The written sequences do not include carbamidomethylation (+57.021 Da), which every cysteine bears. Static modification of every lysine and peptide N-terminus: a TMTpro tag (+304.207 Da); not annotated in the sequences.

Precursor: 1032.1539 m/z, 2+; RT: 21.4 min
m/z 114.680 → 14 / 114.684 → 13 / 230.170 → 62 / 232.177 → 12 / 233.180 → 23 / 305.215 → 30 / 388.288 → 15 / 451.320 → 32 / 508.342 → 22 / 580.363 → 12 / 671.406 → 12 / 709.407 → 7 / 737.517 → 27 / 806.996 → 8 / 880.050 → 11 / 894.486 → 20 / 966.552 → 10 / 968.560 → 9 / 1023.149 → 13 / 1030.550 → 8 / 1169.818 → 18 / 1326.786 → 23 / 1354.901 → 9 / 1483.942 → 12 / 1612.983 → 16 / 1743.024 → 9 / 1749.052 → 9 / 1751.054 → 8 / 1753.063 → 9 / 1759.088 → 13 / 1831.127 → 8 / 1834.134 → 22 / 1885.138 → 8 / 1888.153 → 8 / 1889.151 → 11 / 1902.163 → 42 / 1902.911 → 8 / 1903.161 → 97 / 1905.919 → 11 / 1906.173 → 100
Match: KKGQEEK - confident, 99%
Calculated monoisotopic mass: 2062.2893 Da
Explained intensity: 28%
Bond coverage: 5 of 6
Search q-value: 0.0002
From protein: PC4 and SFRS1-interacting protein (PSIP1, O75475)
Residues: 219-225
Order taken from the database: G3-Q4
Annotated peaks: 451.320: y1 | 580.363: y2 | 709.407: y3 | 894.486: y5 | 1326.786: y6 | 737.517: b1 | 1169.818: b2 | 1354.901: b4 | 1483.942: b5 | 1612.983: b6 | 806.996: b6^2 | 1023.149: p-H2O^2 | 305.215: intact tag

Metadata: The sample: organism: Homo sapiens; influenza A virus; strain: A549; material: cells; fraction: F14. Enzyme: trypsin. Tandem mass spectra were obtained by HCD.